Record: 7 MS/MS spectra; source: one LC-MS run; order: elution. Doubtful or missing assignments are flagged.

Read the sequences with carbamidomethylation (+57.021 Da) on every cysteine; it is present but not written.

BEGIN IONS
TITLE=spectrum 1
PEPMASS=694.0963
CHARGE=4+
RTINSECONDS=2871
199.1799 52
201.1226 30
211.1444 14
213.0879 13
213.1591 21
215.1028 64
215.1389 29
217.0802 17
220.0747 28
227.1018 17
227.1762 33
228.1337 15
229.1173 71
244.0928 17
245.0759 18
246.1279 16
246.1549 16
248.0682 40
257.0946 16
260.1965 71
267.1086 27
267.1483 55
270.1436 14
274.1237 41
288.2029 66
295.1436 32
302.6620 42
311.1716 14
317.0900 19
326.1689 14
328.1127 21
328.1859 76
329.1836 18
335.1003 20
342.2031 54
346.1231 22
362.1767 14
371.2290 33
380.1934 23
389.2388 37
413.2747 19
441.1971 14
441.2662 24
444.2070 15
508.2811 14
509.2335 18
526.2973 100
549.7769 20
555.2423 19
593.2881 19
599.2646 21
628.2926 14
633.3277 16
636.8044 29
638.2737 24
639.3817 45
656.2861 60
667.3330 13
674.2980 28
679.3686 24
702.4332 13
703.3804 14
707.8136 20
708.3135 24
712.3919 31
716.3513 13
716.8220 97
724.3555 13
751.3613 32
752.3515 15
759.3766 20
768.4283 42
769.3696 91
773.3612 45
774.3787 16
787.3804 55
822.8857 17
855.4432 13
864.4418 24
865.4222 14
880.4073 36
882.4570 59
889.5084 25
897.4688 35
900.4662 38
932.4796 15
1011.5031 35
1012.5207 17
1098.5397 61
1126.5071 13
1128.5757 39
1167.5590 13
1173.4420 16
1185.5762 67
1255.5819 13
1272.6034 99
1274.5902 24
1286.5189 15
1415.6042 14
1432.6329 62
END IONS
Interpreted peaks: 260.20 -> y2 +LK; 389.24 -> y3 +E; 526.30 -> y4 +H; 639.38 -> y5 +I; 768.43 -> y6 +E; 897.47 -> y7 +E; 1011.50 -> y8 +N; 1098.54 -> y9 +S; 549.78 -> y9^2; 1185.58 -> y10 +S; 593.29 -> y10^2; 1272.60 -> y11 +S; 636.80 -> y11^2; 1432.63 -> y12 +C; 716.82 -> y12^2; 773.36 -> y13^2 +I; 880.41 -> y15^2 +DV; 228.13 -> b3 +GLG; 329.18 -> b4 +T; 444.21 -> b5 +D; 674.30 -> b7 +ET; 787.38 -> b8 +I; 900.47 -> b9 +L; 1128.58 -> b11 +ID; 371.23 -> y3-H2O; 508.28 -> y4-H2O; 1167.56 -> y10-H2O; 1255.58 -> y11-NH3; 628.29 -> y11-NH3^2; 1415.60 -> y12-NH3; 707.81 -> y12-H2O^2; 708.31 -> y12-NH3^2; 311.17 -> b4-H2O; 555.24 -> b6-H2O; 656.29 -> b7-H2O; 769.37 -> b8-H2O; 882.46 -> b9-H2O; 199.18 -> internal IL-CO; 201.12 -> internal ID-CO; 213.16 -> internal VI; 215.10 -> internal DV; 215.14 -> internal TI; 217.08 -> internal TD; 220.07 -> internal CS-CO; 227.18 -> internal IL; 229.12 -> internal ID; 244.09 -> internal NE; 245.08 -> internal DE; 246.13 -> internal IC-CO; 248.07 -> internal CS; 267.11 -> internal HE; 274.12 -> internal IC; 317.09 -> internal CSS-H2O; 328.11 -> internal TDE-H2O; 328.19 -> internal IDV; 335.10 -> internal CSS; 342.20 -> internal LID; 346.12 -> internal TDE; 380.19 -> internal EIH; 441.27 -> internal LIDV; 509.23 -> internal EEIH
Proposed peptides: {"GLGTDETILIDVICSSSNEEIHELK isolated at M+1": "almost certain"}
Calculated mass: 2771.3535 Da
Bonds covered: 20 of 24
Residues the ladder does not order: G1-G3, E6-T7, L24-K25

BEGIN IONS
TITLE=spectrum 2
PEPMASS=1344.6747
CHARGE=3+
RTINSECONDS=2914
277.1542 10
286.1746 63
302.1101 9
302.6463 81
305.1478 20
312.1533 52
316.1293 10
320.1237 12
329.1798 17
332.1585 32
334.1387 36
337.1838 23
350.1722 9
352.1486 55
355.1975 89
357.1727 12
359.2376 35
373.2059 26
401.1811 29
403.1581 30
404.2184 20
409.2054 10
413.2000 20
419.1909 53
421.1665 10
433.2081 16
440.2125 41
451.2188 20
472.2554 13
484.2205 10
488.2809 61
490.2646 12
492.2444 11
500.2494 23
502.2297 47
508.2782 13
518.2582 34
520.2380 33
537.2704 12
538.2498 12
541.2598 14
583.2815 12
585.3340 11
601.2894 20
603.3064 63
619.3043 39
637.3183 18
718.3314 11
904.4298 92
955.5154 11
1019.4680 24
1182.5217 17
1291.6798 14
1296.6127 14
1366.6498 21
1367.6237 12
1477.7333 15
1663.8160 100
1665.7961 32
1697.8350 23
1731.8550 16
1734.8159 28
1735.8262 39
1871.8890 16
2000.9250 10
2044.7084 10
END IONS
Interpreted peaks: 359.24 -> y3 +ALR; 488.28 -> y4 +E; 603.31 -> y5 +D; 718.33 -> y6 +D; 409.21 -> y7^2 +V; 904.43 -> y8 +S; 1019.47 -> y9 +D; 1182.52 -> y10 +Y; 1366.65 -> y12 +AL; 1663.82 -> y15 +PSL; 1734.82 -> y16 +A; 1871.89 -> y17 +H; 1477.73 -> y26^2; 286.17 -> b3 +SVV; 373.21 -> b4 +S; 637.32 -> b6 +YT; 355.20 -> b4-H2O; 518.26 -> b5-H2O; 619.30 -> b6-H2O; 277.15 -> internal LY; 312.15 -> internal PVD; 332.16 -> internal VSY-H2O; 334.14 -> internal SYT-H2O; 350.17 -> internal VSY; 352.15 -> internal SYT; 357.17 -> internal NLE; 413.20 -> internal TPVD; 440.21 -> internal PVDQ; 451.22 -> internal VSYT; 472.26 -> internal PIFN; 585.33 -> internal PIFNL; 1735.83 -> y16 13C
Proposed peptides: {"SVVSYTPVDQPIFNLEQLQHAPSLALYDSVDDEALR isolated at M+2": "about even", "SVVSYTPVDQ[Deamidated]PIFNLEQLQHAPSLALYDSVDDEALR isolated at M+1": "less likely", "SVVSYTPVDQPIFN[Deamidated]LEQLQHAPSLALYDSVDDEALR isolated at M+1": "less likely"}

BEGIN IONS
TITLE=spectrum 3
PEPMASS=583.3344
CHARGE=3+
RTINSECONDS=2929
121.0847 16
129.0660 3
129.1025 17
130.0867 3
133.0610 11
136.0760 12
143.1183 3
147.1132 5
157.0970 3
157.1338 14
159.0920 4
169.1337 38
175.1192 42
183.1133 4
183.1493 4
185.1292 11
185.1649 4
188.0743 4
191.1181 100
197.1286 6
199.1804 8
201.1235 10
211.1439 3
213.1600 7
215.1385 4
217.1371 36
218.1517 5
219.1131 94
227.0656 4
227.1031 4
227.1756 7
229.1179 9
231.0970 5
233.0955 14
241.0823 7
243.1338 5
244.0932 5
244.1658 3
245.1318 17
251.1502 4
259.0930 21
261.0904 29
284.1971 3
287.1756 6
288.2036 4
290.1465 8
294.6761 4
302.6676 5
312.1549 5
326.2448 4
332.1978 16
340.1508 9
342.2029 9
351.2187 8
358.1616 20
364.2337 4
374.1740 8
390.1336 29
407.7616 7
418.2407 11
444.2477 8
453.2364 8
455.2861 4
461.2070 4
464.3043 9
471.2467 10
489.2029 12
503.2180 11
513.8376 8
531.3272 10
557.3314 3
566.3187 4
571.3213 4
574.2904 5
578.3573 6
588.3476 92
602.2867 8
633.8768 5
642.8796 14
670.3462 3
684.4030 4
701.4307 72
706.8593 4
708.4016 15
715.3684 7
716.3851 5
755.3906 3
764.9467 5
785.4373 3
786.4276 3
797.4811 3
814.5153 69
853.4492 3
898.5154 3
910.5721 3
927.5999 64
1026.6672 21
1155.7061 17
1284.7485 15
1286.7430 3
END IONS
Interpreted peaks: 175.12 -> y1 +R; 290.15 -> y2 +D; 418.24 -> y3 +K; 531.33 -> y4 +L; 588.35 -> y5 +G; 294.68 -> y5^2; 701.43 -> y6 +L; 351.22 -> y6^2; 814.52 -> y7 +L; 407.76 -> y7^2; 927.60 -> y8 +L; 464.30 -> y8^2; 1026.67 -> y9 +V; 513.84 -> y9^2; 1155.71 -> y10 +E; 578.36 -> y10^2; 1284.75 -> y11 +E; 642.88 -> y11^2; 708.40 -> y12^2 +M; 764.95 -> y13^2 +L; 219.11 -> b2 +FA; 332.20 -> b3 +L; 571.32 -> y5-NH3; 684.40 -> y6-NH3; 797.48 -> y7-NH3; 910.57 -> y8-NH3; 633.88 -> y11-H2O^2; 191.12 -> a2; 157.13 -> internal AL-CO; 185.13 -> internal AL; 185.16 -> internal VL-CO; 199.18 -> internal LL-CO; 201.12 -> internal EV-CO; 213.16 -> internal VL; 217.14 -> internal LM-CO; 227.18 -> internal LL; 229.12 -> internal EV; 231.10 -> internal EE-CO; 233.10 -> internal ME-CO; 241.08 -> internal EE-H2O; 245.13 -> internal LM; 259.09 -> internal EE; 261.09 -> internal ME; 284.20 -> internal LLG; 326.24 -> internal VLL; 340.15 -> internal EEV-H2O; 342.20 -> internal EVL; 358.16 -> internal EEV; 374.17 -> internal LME; 390.13 -> internal MEE; 455.29 -> internal EVLL; 471.25 -> internal EEVL; 489.20 -> internal MEEV; 503.22 -> internal LMEE
Proposed peptides: {"FALMEEVLLLGLKDR isolated at M+1": "almost certain"}
Calculated mass: 1745.9750 Da
Bonds covered: 13 of 14
Residues the ladder does not order: F1-A2

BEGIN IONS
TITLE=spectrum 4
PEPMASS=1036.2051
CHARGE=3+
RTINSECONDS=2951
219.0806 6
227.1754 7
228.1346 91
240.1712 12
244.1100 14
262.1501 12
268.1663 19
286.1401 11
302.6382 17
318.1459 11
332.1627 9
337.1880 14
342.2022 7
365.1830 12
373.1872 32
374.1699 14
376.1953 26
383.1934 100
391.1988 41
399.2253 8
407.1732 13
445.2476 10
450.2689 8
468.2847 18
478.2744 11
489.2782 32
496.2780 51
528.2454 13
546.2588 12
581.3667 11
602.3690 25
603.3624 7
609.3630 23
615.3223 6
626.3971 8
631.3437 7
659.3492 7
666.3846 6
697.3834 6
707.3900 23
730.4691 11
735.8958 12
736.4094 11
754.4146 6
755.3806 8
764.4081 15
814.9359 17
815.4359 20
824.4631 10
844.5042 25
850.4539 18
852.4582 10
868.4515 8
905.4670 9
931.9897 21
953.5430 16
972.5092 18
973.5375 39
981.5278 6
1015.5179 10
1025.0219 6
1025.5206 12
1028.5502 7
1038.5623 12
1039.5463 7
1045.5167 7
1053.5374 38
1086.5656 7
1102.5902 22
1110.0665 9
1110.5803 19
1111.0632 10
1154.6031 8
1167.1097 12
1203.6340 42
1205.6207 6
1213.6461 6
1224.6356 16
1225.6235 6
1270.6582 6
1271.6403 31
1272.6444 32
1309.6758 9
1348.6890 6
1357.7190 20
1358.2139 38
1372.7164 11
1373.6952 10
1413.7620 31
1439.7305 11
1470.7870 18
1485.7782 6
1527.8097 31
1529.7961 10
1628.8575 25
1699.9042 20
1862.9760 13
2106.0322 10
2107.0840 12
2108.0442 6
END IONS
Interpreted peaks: 262.15 -> y2 +SR; 376.20 -> y3 +N; 489.28 -> y4 +L; 602.37 -> y5 +L; 730.47 -> y6 +K; 844.50 -> y7 +N; 973.54 -> y8 +E; 1102.59 -> y9 +E; 1203.63 -> y10 +T; 1413.76 -> y12 +PI; 707.39 -> y12^2; 1470.79 -> y13 +G; 735.90 -> y13^2; 1527.81 -> y14 +G; 764.41 -> y14^2; 1628.86 -> y15 +T; 814.94 -> y15^2; 1699.90 -> y16 +A; 850.45 -> y16^2; 1862.98 -> y17 +Y; 931.99 -> y17^2; 1025.02 -> y18^2 +W; 2106.03 -> y19 +G; 1053.54 -> y19^2; 1110.07 -> y20^2 +I; 1357.72 -> y25^2; 228.13 -> b2 +QV; 391.20 -> b3 +Y; 478.27 -> y8-H2O^2; 1348.69 -> y25-H2O^2; 373.19 -> b3-H2O; 374.17 -> b3-NH3; 528.25 -> b5-NH3; 755.38 -> b7-H2O; 868.45 -> b8-H2O; 981.53 -> b9-H2O; 1038.56 -> b10-H2O; 1039.55 -> b10-NH3; 1224.64 -> b11-H2O; 1225.62 -> b11-NH3; 227.18 -> internal LI; 244.11 -> internal GW; 268.17 -> internal PGL; 286.14 -> internal GLD; 318.15 -> internal YPG; 342.20 -> internal LDL; 383.19 -> internal PGLD; 399.23 -> internal GLDL; 407.17 -> internal GWY; 496.28 -> internal PGLDL; 609.36 -> internal PGLDLI; 815.44 -> y15^2 13C; 1025.52 -> y18^2 13C; 1358.21 -> y25^2 13C
Proposed peptides: {"QVYPGLDLIGWYATGGPITEENKLLNSR isolated at M+2": "almost certain"}
Calculated mass: 3103.5978 Da
Bonds covered: 20 of 27
Residues the ladder does not order: Q1-V2, P4-L8, P17-I18, S27-R28

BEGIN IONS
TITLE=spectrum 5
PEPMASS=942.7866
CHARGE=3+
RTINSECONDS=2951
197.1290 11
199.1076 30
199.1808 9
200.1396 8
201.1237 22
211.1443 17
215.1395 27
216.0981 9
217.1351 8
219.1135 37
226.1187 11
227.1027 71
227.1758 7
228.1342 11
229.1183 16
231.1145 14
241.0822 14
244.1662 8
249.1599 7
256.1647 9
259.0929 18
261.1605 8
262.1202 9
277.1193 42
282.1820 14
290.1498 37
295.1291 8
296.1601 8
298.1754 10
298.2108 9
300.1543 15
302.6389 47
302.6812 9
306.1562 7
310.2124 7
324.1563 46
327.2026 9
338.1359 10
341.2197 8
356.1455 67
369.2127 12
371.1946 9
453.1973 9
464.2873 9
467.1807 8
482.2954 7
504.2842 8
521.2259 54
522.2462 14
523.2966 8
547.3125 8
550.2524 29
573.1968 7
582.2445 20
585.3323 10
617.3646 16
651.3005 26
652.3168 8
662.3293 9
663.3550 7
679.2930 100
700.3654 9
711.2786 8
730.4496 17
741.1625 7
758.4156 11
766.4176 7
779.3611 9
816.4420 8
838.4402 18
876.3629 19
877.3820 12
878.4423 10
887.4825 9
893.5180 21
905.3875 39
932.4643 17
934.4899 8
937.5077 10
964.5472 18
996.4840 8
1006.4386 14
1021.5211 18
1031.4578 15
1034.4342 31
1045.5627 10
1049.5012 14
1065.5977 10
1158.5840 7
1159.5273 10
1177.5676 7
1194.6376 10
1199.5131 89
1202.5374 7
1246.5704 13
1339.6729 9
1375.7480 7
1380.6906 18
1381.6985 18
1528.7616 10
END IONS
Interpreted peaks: 295.13 -> y2 +EF; 521.23 -> y4 +PE; 876.36 -> y7 +PEE; 1199.51 -> y10 +PPE; 504.28 -> b4; 617.36 -> b5 +I; 730.45 -> b6 +L; 893.52 -> b7 +Y; 964.55 -> b8 +A; 1065.60 -> b9 +T; 1194.64 -> b10 +E; 1380.69 -> b12 +EG; 277.12 -> y2-H2O; 1381.70 -> b12 13C
Proposed peptides: {"KFLDILYATEEGFVPPEPEEPEEF isolated at M+1": "almost certain"}
Calculated mass: 2824.3371 Da
Bonds covered: 12 of 23
Residues the ladder does not order: K1-D4, E11-G12, F13-V14, P15-E17, P18-E20, P21-E22, E23-F24

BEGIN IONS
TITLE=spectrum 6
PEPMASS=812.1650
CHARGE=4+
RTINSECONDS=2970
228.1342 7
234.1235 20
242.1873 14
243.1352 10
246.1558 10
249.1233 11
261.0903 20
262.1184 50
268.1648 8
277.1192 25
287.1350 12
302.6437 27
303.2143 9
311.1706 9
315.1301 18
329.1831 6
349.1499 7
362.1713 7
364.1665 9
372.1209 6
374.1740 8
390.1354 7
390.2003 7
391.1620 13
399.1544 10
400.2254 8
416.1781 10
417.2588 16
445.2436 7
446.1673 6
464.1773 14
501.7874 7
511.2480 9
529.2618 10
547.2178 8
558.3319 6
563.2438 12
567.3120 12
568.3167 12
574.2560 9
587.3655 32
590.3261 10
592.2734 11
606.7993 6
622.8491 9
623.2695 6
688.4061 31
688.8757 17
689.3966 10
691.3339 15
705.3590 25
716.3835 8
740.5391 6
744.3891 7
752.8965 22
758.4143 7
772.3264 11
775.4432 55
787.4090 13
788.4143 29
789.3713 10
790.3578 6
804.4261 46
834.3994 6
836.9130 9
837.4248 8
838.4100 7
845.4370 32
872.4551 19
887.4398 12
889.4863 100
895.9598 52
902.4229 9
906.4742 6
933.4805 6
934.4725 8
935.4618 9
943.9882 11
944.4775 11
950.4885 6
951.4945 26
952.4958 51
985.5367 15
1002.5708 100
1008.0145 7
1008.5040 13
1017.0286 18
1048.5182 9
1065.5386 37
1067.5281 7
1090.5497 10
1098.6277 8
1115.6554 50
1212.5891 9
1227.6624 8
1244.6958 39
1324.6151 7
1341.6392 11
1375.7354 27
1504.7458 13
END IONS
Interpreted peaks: 303.21 -> y2 +KR; 417.26 -> y3 +N; 587.37 -> y5 +GL; 688.41 -> y6 +T; 775.44 -> y7 +S; 889.49 -> y8 +N; 445.24 -> y8^2; 1002.57 -> y9 +L; 501.79 -> y9^2; 1115.66 -> y10 +I; 558.33 -> y10^2; 1244.70 -> y11 +E; 622.85 -> y11^2; 1375.74 -> y12 +M; 752.90 -> y13^2 +E; 788.41 -> y14^2 +A; 845.44 -> y15^2 +N; 895.96 -> y16^2 +T; 952.50 -> y17^2 +L; 1017.03 -> y18^2 +E; 1090.55 -> y19^2 +F; 242.19 -> b2 +IK; 590.33 -> b5 +SNF; 705.36 -> b6 +D; 804.43 -> b7 +V; 951.49 -> b8 +F; 1065.54 -> b9 +N; 1212.59 -> b10 +F; 606.80 -> b10^2; 1341.64 -> b11 +E; 935.46 -> b16^2; 400.23 -> y3-NH3; 758.41 -> y7-NH3; 872.46 -> y8-NH3; 985.54 -> y9-NH3; 1098.63 -> y10-NH3; 1227.66 -> y11-NH3; 744.39 -> y13-NH3^2; 836.91 -> y15-NH3^2; 887.44 -> y16-NH3^2; 943.99 -> y17-NH3^2; 1008.01 -> y18-H2O^2; 1008.50 -> y18-NH3^2; 787.41 -> b7-NH3; 933.48 -> b8-H2O; 934.47 -> b8-NH3; 1048.52 -> b9-NH3; 1324.62 -> b11-NH3; 228.13 -> internal LN; 234.12 -> internal NF-CO; 243.14 -> internal EL; 249.12 -> internal FE-CO; 261.09 -> internal EM; 262.12 -> internal NF; 277.12 -> internal FE; 287.14 -> internal TNA; 311.17 -> internal LTN-H2O; 315.13 -> internal NAE; 329.18 -> internal LTN; 349.15 -> internal SNF; 362.17 -> internal FDV; 372.12 -> internal EME-H2O; 374.17 -> internal MEI; 390.14 -> internal EME; 390.20 -> internal FEL; 391.16 -> internal NFE; 416.18 -> internal TNAE; 464.18 -> internal SNFD
Proposed peptides: {"IKSNFDVFNFELTNAEMEILNSTGLNKR isolated at M+1": "almost certain"}
Calculated mass: 3243.6234 Da
Bonds covered: 22 of 27
Residues the ladder does not order: I1-K2, S3-F5, G24-L25, K27-R28

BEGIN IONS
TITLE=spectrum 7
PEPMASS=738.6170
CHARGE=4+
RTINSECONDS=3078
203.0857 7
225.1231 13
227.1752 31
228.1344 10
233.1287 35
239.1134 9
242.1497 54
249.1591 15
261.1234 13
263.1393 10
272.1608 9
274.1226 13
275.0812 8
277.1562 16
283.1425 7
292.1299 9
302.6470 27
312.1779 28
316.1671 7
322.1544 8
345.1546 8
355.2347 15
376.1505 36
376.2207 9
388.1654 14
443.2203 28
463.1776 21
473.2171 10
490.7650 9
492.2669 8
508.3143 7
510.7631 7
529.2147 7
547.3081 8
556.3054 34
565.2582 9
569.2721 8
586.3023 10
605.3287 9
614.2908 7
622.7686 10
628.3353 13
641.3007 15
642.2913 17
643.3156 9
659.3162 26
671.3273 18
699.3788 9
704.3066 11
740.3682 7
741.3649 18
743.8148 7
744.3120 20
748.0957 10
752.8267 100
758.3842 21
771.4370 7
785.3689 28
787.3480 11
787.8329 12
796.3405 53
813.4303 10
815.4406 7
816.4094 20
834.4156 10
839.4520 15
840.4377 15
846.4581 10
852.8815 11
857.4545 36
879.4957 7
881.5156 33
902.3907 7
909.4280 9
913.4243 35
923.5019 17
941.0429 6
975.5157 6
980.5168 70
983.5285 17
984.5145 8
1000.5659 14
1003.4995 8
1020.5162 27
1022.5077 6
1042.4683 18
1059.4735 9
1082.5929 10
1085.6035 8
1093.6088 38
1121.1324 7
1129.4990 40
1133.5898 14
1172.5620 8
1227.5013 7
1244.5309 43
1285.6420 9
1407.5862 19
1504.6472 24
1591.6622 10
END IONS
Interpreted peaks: 312.18 -> y2 +HR; 443.22 -> y3 +M; 556.31 -> y4 +L; 671.33 -> y5 +D; 785.37 -> y6 +N; 913.42 -> y7 +Q; 1042.47 -> y8 +E; 1129.50 -> y9 +S; 565.26 -> y9^2; 1244.53 -> y10 +D; 622.77 -> y10^2; 1407.59 -> y11 +Y; 704.31 -> y11^2; 1504.65 -> y12 +P; 752.83 -> y12^2; 1591.66 -> y13 +S; 796.34 -> y13^2; 852.88 -> y14^2 +L; 909.43 -> y15^2 +I; 272.16 -> b3 +SAL; 659.32 -> b6 +CNI; 758.38 -> b7 +V; 857.45 -> b8 +V; 1020.52 -> b9 +Y; 1133.59 -> b10 +L; 1227.50 -> y10-NH3; 743.81 -> y12-H2O^2; 744.31 -> y12-NH3^2; 787.35 -> y13-H2O^2; 787.83 -> y13-NH3^2; 529.21 -> b5-NH3; 641.30 -> b6-H2O; 642.29 -> b6-NH3; 740.37 -> b7-H2O; 741.36 -> b7-NH3; 839.45 -> b8-H2O; 1003.50 -> b9-NH3; 227.18 -> internal LI; 228.13 -> internal NI; 233.13 -> internal PY-CO; 249.16 -> internal YL-CO; 261.12 -> internal PY; 263.14 -> internal VY; 274.12 -> internal LC; 275.08 -> internal CN; 277.16 -> internal YL; 376.15 -> internal PYD; 376.22 -> internal VYL; 388.17 -> internal LCN
Proposed peptides: {"SALCNIVVYLILSPYDSEQNDLMHR isolated at M+1": "almost certain"}
Calculated mass: 2949.4365 Da
Bonds covered: 19 of 24
Residues the ladder does not order: S1-L3, C4-I6, H24-R25

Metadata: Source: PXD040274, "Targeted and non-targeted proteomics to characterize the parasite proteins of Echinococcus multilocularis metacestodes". In terms of species, the sample is from Echinococcus multilocularis. Sample details: material: metacestode vesicle tissue; method: nanoLC C18, Q Exactive, data-dependent label-free. Protease: trypsin. How were the ions fragmented? By HCD.